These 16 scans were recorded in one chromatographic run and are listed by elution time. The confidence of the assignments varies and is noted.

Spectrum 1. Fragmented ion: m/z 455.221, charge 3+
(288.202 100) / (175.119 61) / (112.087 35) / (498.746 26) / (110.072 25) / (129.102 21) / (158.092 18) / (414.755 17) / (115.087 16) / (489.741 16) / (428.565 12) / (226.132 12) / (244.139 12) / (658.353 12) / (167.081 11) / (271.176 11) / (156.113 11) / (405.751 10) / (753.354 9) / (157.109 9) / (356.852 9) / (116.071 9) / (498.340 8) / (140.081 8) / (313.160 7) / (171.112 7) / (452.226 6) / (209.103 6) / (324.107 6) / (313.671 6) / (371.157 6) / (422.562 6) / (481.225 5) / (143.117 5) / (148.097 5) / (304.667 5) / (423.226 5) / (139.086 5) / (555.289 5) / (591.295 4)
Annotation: {"175.119": "y1", "288.202": "y2", "658.353": "y6", "324.107": "b2", "157.109": "y1-18", "158.092": "y1-17", "271.176": "y2-17", "555.289": "y10-98^2+", "226.132": "b2-98", "452.226": "b4-98", "304.667": "b5-98^2+", "489.741": "b9-98^2+", "422.562": "parent-98^3+", "371.157": "internal-PTGD", "112.087": "Imm-R-17"}
Rank 1: RS[Phospho]PERPTGDLR
Match probability: 0.99
Modifications: phosphorylation on S2; Intensity explained: 54%

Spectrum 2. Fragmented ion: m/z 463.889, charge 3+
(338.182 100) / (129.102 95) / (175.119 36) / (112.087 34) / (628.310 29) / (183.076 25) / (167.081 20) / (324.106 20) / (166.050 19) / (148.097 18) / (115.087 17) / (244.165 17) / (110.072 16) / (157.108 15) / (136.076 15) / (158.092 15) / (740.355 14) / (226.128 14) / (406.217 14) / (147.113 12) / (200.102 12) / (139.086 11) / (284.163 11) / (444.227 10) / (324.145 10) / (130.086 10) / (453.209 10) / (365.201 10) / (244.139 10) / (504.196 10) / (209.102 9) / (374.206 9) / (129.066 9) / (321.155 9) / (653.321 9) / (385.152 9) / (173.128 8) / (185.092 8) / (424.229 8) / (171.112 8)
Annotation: {"175.119": "y1", "338.182": "y2", "453.209": "y3", "653.321": "y5", "740.355": "y6", "324.106": "b2", "157.108": "y1-18", "158.092": "y1-17", "321.155": "y2-17", "226.128": "b2-98", "424.229": "b4-98", "504.196": "b4-18", "112.087": "Imm-R-17", "136.076": "Imm-Y"}
Rank 1: RS[Phospho]PTKSSLDYR
Match probability: 0.95
Modifications: phosphorylation on S2; Intensity explained: 42%

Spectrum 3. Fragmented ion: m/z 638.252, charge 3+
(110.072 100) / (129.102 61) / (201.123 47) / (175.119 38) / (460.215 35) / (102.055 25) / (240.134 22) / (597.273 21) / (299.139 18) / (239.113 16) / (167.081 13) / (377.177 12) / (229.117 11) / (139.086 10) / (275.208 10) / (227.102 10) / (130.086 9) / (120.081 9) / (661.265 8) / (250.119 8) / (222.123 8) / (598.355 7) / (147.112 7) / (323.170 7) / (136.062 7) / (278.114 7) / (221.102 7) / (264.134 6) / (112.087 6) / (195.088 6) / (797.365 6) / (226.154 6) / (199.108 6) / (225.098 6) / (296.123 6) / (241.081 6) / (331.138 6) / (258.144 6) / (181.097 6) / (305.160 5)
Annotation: {"175.119": "y1", "377.177": "y3", "661.265": "y5", "331.138": "y5^2+", "229.117": "b2", "460.215": "y4-64", "597.273": "y5-64", "299.139": "y5-64^2+", "201.123": "a2", "102.055": "Imm-E", "110.072": "Imm-H", "112.087": "Imm-R-17"}
Rank 1: DLTHSDSES[Phospho]SLHM[Oxidation]SDR
Match probability: 0.25
Competing matches: DLTHSDSESS[Phospho]LHM[Oxidation]SDR - 0.20; DLTHS[Phospho]DSESSLHM[Oxidation]SDR - 0.20; DLTHSDS[Phospho]ESSLHM[Oxidation]SDR - 0.15
The fragments leave the site open.

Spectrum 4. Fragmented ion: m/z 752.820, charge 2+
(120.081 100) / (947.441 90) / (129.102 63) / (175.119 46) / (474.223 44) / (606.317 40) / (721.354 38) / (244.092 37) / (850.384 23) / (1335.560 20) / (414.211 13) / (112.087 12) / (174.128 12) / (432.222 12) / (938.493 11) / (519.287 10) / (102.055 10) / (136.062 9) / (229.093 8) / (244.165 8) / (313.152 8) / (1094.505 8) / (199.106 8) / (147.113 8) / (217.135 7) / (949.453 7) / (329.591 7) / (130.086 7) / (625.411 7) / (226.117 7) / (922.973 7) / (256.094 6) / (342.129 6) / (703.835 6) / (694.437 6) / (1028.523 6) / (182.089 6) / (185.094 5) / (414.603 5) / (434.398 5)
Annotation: {"175.119": "y1", "519.287": "y4", "606.317": "y5", "721.354": "y6", "850.384": "y7", "947.441": "y8", "474.223": "y8^2+", "1094.505": "y9", "226.117": "b3-98", "313.152": "b4-98", "703.835": "parent-98^2+", "342.129": "internal-PED", "102.055": "Imm-E", "112.087": "Imm-R-17", "120.081": "Imm-F"}
Rank 1: VS[Phospho]GSFPEDSSKER
Match probability: 0.60
Competing matches: VSGS[Phospho]FPEDSSKER - 0.40
The fragments leave the site open.

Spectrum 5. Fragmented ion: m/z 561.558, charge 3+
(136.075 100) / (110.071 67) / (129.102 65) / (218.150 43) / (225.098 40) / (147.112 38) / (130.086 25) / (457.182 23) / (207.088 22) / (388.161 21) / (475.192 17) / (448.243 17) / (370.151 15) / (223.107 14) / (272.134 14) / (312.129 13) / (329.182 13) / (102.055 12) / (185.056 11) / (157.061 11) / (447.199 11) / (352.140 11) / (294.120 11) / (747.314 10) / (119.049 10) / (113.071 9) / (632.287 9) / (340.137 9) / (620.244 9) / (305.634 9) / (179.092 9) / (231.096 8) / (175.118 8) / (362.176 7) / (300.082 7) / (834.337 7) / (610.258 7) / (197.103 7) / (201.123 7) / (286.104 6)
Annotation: {"147.112": "y1", "218.150": "y2", "448.243": "y4", "388.161": "b3", "475.192": "b4", "129.102": "y1-18", "130.086": "y1-17", "201.123": "y2-17", "329.182": "y3-18", "632.287": "y6-98", "747.314": "y7-98", "370.151": "b3-18", "457.182": "b4-18", "620.244": "b5-18", "223.107": "a2", "447.199": "a4", "197.103": "internal-SH-28", "207.088": "internal-SH-18", "225.098": "internal-SH", "231.096": "internal-TE", "294.120": "internal-SHS-18", "312.129": "internal-SHS", "102.055": "Imm-E", "110.071": "Imm-H", "136.075": "Imm-Y"}
Rank 1: YSHSYLSDS[Phospho]DTEAK
Match probability: 0.70
Competing matches: YSHSYLS[Phospho]DSDTEAK - 0.30
The fragments leave the site open.

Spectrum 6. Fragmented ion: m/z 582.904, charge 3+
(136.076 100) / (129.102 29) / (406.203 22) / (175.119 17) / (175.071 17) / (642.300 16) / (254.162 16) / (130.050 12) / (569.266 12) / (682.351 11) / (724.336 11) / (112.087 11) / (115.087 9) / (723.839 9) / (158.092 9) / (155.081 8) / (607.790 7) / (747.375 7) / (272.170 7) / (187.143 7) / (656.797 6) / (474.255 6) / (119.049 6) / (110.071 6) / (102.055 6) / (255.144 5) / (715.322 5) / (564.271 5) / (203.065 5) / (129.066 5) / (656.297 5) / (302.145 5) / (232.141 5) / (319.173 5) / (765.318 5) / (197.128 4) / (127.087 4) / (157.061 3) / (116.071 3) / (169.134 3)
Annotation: {"175.119": "y1", "232.141": "y2", "319.173": "y3", "406.203": "y4", "569.266": "y5", "682.351": "y6", "564.271": "y10^2+", "607.790": "y11^2+", "203.065": "b2", "158.092": "y1-17", "302.145": "y3-17", "642.300": "y12-98^2+", "723.839": "y13-98^2+", "765.318": "b7-98", "175.071": "a2", "112.087": "Imm-R-17", "136.076": "Imm-Y", "724.336": "y13-98^2+ iso1"}
Rank 1: DSYS[Phospho]SSRSDLYSSGR
Match probability: 0.95
Modifications: phosphorylation on S4; Intensity explained: 63%

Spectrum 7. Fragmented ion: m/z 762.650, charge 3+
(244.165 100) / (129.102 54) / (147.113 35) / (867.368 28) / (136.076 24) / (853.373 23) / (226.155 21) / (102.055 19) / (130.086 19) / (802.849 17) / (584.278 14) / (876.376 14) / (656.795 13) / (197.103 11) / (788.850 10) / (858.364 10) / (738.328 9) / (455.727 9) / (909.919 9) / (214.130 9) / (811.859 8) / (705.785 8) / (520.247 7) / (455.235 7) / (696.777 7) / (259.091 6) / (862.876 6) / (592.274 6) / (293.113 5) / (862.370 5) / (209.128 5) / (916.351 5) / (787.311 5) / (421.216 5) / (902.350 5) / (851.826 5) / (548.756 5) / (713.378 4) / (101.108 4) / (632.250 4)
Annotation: {"147.113": "y1", "244.165": "y2", "858.364": "y6", "802.849": "y13^2+", "867.368": "y14^2+", "214.130": "b2", "129.102": "y1-18", "130.086": "y1-17", "226.155": "y2-18", "197.103": "b2-17", "455.235": "b5-98", "584.278": "b6-98", "421.216": "b8-98^2+", "705.785": "b13-18^2+", "787.311": "b14-98^2+", "916.351": "b16-98^2+", "259.091": "internal-EE", "101.108": "Imm-K", "102.055": "Imm-E", "136.076": "Imm-Y"}
Rank 1: GRTAS[Phospho]ETRSEGSEY[Phospho]EEIPK
Match probability: 0.35
Competing matches: GRT[Phospho]ASETRSEGSEY[Phospho]EEIPK - 0.20; GRTAS[Phospho]ETRS[Phospho]EGSEYEEIPK - 0.10; GRTAS[Phospho]ETRSEGS[Phospho]EYEEIPK - 0.10
The fragments leave the site open.

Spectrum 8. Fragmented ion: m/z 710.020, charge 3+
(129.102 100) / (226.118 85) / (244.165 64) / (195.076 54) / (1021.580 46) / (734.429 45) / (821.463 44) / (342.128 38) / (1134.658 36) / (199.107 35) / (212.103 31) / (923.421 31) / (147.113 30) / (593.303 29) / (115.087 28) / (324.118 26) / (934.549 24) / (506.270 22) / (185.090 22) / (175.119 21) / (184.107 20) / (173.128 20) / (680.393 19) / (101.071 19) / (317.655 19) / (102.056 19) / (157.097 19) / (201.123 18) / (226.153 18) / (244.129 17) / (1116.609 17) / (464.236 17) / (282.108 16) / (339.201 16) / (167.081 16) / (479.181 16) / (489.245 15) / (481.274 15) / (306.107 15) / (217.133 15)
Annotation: {"147.113": "y1", "244.165": "y2", "212.103": "b2", "129.102": "y1-18", "226.153": "y2-18", "157.097": "y3-98^2+", "481.274": "y5-98", "734.429": "y7-98", "821.463": "y8-98", "934.549": "y9-98", "1021.580": "y10-98", "1134.658": "y11-98", "680.393": "y13-98^2+", "195.076": "b2-17", "324.118": "b3-17", "184.107": "a2", "167.081": "internal-SP-18", "173.128": "internal-LS-28", "185.090": "internal-SP", "201.123": "internal-LS", "226.118": "internal-PQ", "244.129": "internal-DK", "339.201": "internal-PQL", "342.128": "internal-PED", "101.071": "Imm-Q", "102.056": "Imm-E"}
Rank 1: NPEDKSPQLSLSPRPAS[Phospho]PK
Match probability: 0.99
Modifications: phosphorylation on S17; Intensity explained: 74%

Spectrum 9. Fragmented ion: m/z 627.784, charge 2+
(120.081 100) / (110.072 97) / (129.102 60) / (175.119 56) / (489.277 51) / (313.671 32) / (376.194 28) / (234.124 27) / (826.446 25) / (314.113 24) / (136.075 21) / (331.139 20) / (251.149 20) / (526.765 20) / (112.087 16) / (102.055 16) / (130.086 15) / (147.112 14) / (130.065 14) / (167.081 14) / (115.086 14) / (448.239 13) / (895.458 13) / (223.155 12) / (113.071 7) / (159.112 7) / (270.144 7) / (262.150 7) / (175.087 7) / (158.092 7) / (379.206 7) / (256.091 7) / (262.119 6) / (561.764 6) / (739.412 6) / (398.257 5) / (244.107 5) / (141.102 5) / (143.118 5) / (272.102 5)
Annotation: {"175.119": "y1", "262.150": "y2", "376.194": "y3", "489.277": "y4", "313.671": "y5^2+", "739.412": "y6", "826.446": "y7", "262.119": "b2", "158.092": "y1-17", "448.239": "y8-98^2+", "561.764": "y9-18^2+", "244.107": "b2-18", "331.139": "b3-98", "234.124": "a2", "223.155": "internal-LH-28", "251.149": "internal-LH", "110.072": "Imm-H", "112.087": "Imm-R-17", "120.081": "Imm-F"}
Rank 1: NFS[Phospho]SLHLNSR
Match probability: 0.98
Modifications: phosphorylation on S3; Intensity explained: 65%; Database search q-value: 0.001

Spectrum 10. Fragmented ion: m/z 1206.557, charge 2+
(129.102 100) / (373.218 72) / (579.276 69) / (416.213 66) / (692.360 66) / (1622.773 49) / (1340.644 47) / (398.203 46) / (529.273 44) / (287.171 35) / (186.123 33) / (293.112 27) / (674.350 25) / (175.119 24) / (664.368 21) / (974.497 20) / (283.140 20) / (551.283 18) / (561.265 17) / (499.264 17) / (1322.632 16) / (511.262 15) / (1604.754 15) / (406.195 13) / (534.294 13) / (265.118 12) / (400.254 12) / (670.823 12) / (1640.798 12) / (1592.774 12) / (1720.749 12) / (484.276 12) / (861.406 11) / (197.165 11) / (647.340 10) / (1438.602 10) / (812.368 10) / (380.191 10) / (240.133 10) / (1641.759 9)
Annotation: {"175.119": "y1", "373.218": "y3", "1720.749": "y16", "287.171": "b3", "416.213": "b4", "579.276": "b5", "692.360": "b6", "974.497": "b9", "529.273": "y5-98", "1340.644": "y13-98", "670.823": "y13-98^2+", "1622.773": "y16-98", "398.203": "b4-18", "561.265": "b5-18", "674.350": "b6-18", "551.283": "a5", "664.368": "a6", "186.123": "internal-GK", "265.118": "internal-EY-28", "283.140": "internal-PGQ", "293.112": "internal-EY", "380.191": "internal-PGQP", "406.195": "internal-EYI", "534.294": "internal-KEYI"}
Rank 1: TGKEYIPGQPPLSQSSDSS[Phospho]PTR
Match probability: 0.85
Competing matches: TGKEYIPGQPPLSQSSDS[Phospho]SPTR - 0.05
The fragments leave the site open.
Modifications: phosphorylation on S19; Intensity explained: 73%

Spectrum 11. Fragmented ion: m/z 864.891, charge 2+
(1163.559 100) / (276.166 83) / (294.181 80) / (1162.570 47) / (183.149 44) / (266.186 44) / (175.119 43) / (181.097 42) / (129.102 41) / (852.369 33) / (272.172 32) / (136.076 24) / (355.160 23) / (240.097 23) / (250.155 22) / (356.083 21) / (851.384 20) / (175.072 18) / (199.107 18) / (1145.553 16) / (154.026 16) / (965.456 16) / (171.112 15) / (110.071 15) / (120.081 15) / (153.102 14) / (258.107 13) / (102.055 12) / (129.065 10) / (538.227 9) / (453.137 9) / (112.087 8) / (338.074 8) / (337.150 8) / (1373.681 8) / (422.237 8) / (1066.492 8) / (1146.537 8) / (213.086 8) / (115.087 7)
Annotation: {"175.119": "y1", "965.456": "b8", "1066.492": "b9", "102.055": "Imm-E", "112.087": "Imm-R-17"}
Rank 1: QARVETIS[Phospho]TDVC[Carbamidomethyl]NR
Match probability: 0.25
Competing matches: SST[Phospho]PLPTISSSAENTR selected as M+1 - 0.20; QARVET[Phospho]ISTDVC[Carbamidomethyl]NR - 0.20; QARVETIST[Phospho]DVC[Carbamidomethyl]NR - 0.15

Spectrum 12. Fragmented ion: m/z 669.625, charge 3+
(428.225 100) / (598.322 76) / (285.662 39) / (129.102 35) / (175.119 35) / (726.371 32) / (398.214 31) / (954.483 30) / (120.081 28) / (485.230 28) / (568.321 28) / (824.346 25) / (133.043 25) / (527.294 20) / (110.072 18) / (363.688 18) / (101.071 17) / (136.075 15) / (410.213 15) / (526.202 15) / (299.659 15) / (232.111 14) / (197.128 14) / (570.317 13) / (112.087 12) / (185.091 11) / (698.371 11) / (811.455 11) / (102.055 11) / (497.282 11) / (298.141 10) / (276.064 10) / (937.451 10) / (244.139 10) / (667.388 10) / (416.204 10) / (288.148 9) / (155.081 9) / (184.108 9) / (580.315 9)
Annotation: {"175.119": "y1", "526.202": "y4", "288.148": "b2", "416.204": "b3", "824.346": "b6", "244.139": "y2-98", "428.225": "y4-98", "527.294": "y5-98", "485.230": "b4-98", "299.659": "b5-98^2+", "726.371": "b6-98", "363.688": "b6-98^2+", "954.483": "b8-98", "185.091": "internal-PS", "197.128": "internal-VP", "276.064": "internal-DC[Carbamidomethyl]", "101.071": "Imm-Q", "112.087": "Imm-R-17", "133.043": "Imm-C(cam)"}
Rank 1: RMQS[Phospho]LQLDC[Carbamidomethyl]VAVPSS[Phospho]R
Match probability: 0.85
Competing matches: RMQS[Phospho]LQLDC[Carbamidomethyl]VAVPS[Phospho]SR - 0.10
The fragments leave the site open.
Modifications: phosphorylation on S4, carbamidomethylation on C9 and phosphorylation on S15; Intensity explained: 51%

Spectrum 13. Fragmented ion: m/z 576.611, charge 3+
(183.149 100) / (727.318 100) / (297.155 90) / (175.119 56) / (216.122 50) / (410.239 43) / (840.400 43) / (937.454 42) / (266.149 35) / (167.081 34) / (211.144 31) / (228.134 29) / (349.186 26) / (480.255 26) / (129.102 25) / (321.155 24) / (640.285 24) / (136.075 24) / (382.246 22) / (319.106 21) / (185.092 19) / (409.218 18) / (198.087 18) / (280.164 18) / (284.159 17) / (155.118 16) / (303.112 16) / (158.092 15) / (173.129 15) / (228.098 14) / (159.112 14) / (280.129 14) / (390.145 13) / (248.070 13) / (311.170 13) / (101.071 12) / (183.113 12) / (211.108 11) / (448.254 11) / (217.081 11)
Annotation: {"175.119": "y1", "409.218": "y3", "480.255": "y4", "640.285": "y5", "727.318": "y6", "840.400": "y7", "937.454": "y8", "228.134": "b2", "158.092": "y1-17", "321.155": "y2-17", "211.108": "b2-17", "297.155": "b3-98", "410.239": "b4-98", "167.081": "internal-PS-18", "183.149": "internal-LP-28", "185.092": "internal-PS", "211.144": "internal-LP", "248.070": "internal-SC[Carbamidomethyl]", "266.149": "internal-PSV-18", "284.159": "internal-PSV", "303.112": "internal-C[Carbamidomethyl]AA", "319.106": "internal-SC[Carbamidomethyl]A", "390.145": "internal-SC[Carbamidomethyl]AA", "101.071": "Imm-Q", "136.075": "Imm-Y"}
Rank 1: VQS[Phospho]LPSVPLSC[Carbamidomethyl]AAYR
Match probability: 0.90
Competing matches: VQSLPS[Phospho]VPLSC[Carbamidomethyl]AAYR - 0.05
The fragments leave the site open.
Modifications: phosphorylation on S3 and carbamidomethylation on C11; Intensity explained: 76%

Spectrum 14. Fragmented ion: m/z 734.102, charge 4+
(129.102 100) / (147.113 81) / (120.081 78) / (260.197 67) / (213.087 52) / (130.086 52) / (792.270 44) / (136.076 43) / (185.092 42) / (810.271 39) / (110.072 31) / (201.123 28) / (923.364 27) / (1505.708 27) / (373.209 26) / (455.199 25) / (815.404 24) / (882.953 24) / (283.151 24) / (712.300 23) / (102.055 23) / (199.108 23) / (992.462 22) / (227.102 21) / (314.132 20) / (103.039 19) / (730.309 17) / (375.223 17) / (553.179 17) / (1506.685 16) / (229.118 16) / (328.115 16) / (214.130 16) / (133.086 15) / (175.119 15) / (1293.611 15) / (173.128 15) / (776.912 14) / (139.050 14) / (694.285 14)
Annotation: {"147.113": "y1", "260.197": "y2", "375.223": "y3", "776.912": "y13^2+", "882.953": "y15^2+", "214.130": "b2", "553.179": "b5", "129.102": "y1-18", "130.086": "y1-17", "283.151": "b3-98", "455.199": "b5-98", "730.309": "b8-98", "810.271": "b8-18", "923.364": "b9-18", "314.132": "internal-PDT", "328.115": "internal-DPD", "102.055": "Imm-E", "136.076": "Imm-Y"}
Rank 1: RGS[Phospho]GDTSSLIDPDTSLSELRDIYDLK
Match probability: 0.90
Modifications: phosphorylation on S3; Intensity explained: 52%; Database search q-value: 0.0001

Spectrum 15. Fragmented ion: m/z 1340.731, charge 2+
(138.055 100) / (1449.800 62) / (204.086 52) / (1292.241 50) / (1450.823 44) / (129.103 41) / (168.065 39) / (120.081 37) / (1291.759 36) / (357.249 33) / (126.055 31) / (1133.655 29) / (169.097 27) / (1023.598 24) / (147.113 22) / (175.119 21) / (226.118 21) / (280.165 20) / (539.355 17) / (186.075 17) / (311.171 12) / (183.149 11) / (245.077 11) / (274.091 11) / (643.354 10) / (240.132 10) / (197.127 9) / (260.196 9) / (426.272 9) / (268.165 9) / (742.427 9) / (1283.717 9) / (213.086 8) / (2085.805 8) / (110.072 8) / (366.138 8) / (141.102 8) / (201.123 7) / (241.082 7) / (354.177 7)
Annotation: {"147.113": "y1", "260.196": "y2", "357.249": "y3", "643.354": "b5", "742.427": "b6", "1023.598": "b9", "1449.800": "b13", "129.103": "y1-18", "426.272": "y4-98", "539.355": "y5-98", "1133.655": "y10-98", "354.177": "internal-PQQ"}
Rank 1: [Acetyl]-MLSLRVPLAPITDPQQLQLS[Phospho]PLK
Match probability: 0.90
Modifications: acetylation on the N-terminus and phosphorylation on S20; Intensity explained: 30%; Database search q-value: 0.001

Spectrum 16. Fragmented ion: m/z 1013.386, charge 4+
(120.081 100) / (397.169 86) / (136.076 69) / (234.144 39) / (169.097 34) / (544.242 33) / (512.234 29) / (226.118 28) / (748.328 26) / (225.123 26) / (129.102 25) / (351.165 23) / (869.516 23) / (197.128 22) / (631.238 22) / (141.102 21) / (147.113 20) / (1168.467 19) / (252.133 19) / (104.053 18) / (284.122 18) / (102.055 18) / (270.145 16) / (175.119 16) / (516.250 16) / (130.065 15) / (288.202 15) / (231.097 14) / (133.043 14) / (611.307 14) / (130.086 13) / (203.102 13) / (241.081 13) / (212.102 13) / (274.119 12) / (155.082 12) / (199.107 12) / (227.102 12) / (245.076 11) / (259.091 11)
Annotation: {"147.113": "y1", "234.144": "y2", "199.107": "y3^2+", "512.234": "y4", "611.307": "y5", "225.123": "b2", "397.169": "b4", "544.242": "b5", "748.328": "b7", "129.102": "y1-18", "130.086": "y1-17", "1168.467": "y10-98", "197.128": "a2", "141.102": "internal-PA-28", "169.097": "internal-PA", "231.097": "internal-EE-28", "241.081": "internal-EE-18", "245.076": "internal-DE", "252.133": "internal-PAT-18", "259.091": "internal-EE", "270.145": "internal-PAT", "631.238": "internal-PATMDD", "102.055": "Imm-E", "104.053": "Imm-M", "120.081": "Imm-F", "133.043": "Imm-C(cam)", "136.076": "Imm-Y"}
Rank 1: [Gln->pyro-Glu]-QLGDFFGMSNSYAEC[Carbamidomethyl]YPATMDDMAVDS[Phospho]DEEVDYSK
Match probability: 0.65
Competing matches: [Gln->pyro-Glu]-QLGDFFGMSNS[Phospho]YAEC[Carbamidomethyl]YPATMDDMAVDSDEEVDYSK - 0.10; [Gln->pyro-Glu]-QLGDFFGMS[Phospho]NSYAEC[Carbamidomethyl]YPATMDDMAVDSDEEVDYSK - 0.05
The fragments leave the site open.

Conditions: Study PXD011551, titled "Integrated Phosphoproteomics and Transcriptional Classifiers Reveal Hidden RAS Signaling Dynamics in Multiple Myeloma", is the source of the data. The sample was sourced from Homo sapiens. Recorded for this sample: health: multiple myeloma; strain: MM.1S; extract: phosphopeptide enrichment (Fe3+-IMAC). Digestion was done with trypsin. Fragmentation: HCD; instrument: Q Exactive Plus.